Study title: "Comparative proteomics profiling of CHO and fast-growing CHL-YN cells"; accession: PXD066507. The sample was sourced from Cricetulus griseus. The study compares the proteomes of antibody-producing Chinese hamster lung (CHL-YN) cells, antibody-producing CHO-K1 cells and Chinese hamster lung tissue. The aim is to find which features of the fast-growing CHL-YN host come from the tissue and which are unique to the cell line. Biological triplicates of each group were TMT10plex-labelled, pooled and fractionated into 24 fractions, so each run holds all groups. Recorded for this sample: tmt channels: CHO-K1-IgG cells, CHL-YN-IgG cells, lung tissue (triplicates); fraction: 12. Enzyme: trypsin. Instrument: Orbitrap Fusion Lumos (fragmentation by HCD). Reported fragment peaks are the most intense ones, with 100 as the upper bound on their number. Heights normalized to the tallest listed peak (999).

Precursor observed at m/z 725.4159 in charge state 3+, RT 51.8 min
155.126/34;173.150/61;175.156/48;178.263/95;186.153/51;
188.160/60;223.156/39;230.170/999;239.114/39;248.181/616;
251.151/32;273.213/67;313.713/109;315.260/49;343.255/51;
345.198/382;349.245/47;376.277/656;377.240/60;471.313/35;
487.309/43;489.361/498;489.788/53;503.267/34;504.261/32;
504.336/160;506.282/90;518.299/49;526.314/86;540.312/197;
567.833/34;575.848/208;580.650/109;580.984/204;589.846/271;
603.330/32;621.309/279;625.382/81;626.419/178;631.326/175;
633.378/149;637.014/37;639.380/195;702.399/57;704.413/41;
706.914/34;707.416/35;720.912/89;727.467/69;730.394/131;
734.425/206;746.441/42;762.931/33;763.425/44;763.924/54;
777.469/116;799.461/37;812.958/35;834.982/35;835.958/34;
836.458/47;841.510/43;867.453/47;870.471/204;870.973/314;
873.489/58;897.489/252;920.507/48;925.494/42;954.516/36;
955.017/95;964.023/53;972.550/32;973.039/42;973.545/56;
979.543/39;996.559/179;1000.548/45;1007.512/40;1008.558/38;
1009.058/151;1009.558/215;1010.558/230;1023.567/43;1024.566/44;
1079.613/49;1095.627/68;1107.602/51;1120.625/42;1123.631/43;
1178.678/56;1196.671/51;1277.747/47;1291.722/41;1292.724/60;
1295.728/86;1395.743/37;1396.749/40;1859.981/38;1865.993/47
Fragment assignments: {"376.277": "y1 +K[+229.1629]", "504.336": "y2 +Q", "633.378": "y3 +E", "734.425": "y4 +T", "897.489": "y5 +Y", "996.559": "y6 +V", "1095.627": "y7 +V", "1196.671": "y8 +T", "777.469": "y9 2+ +K[+229.1629]", "834.982": "y10 2+ +D", "377.240": "b1 +[+229.1629]-F", "506.282": "b2 +E", "621.309": "b3 +D", "489.788": "b4 2+ +K[+229.1629]", "1079.613": "b5 +T", "540.312": "b5 2+", "1178.678": "b6 +V", "589.846": "b6 2+", "1277.747": "b7 +V", "639.380": "b7 2+", "720.912": "b8 2+ +Y", "835.958": "b10 2+ +TE", "487.309": "y2-NH3", "349.245": "a1", "230.170": "whole tag", "836.458": "b10 2+ isotope"}
Possible identities:
1. [+229.1629]-FEDK[+229.1629]TVVYTEQK[+229.1629]	confident
Monoisotopic mass: 2173.2239 Da
Mass error: +0.9 ppm
Intensity explained: 40%
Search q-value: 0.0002
Precursor neutral mass: 2173.226 Da